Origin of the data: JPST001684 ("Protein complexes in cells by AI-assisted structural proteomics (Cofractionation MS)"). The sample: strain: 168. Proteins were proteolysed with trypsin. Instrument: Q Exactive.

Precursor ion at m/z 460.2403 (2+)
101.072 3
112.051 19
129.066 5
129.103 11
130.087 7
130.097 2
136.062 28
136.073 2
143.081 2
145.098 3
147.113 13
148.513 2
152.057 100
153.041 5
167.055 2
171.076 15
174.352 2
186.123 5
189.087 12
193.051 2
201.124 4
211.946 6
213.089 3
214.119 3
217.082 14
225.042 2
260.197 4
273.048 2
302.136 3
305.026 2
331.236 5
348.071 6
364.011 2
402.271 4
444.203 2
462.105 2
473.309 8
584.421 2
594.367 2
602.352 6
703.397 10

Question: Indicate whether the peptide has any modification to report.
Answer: Nope.

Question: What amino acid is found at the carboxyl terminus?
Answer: K (lysine).

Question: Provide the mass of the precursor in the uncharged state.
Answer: The calculation (m/z − 1.00728) × 2 returns 918.466 Da.

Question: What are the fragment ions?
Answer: y_1 (147.113) | y_2 (260.197) | y_3 (331.236) | y_4 (402.271) | y_5 (473.309) | y_6 (602.352) | y_7 (703.397) | b_2 (217.082) | y_1-H2O (129.103) | y_1-NH3 (130.087) | a_2 (189.087) | int. AAA (214.119) | int. TEA (302.136)

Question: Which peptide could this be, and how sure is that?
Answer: {"TDTEAAALK": 0.99}

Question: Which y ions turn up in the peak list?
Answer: y1, y2, y3, y4, y5, y6 and y7.

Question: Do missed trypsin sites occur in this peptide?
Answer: Zero missed sites.

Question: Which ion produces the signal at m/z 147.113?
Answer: Assignment for m/z 147.113: y_1, i.e. the last residue (K), charge 1+.

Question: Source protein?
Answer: DNA polymerase III PolC-type (polC, P13267), residues 134 to 142.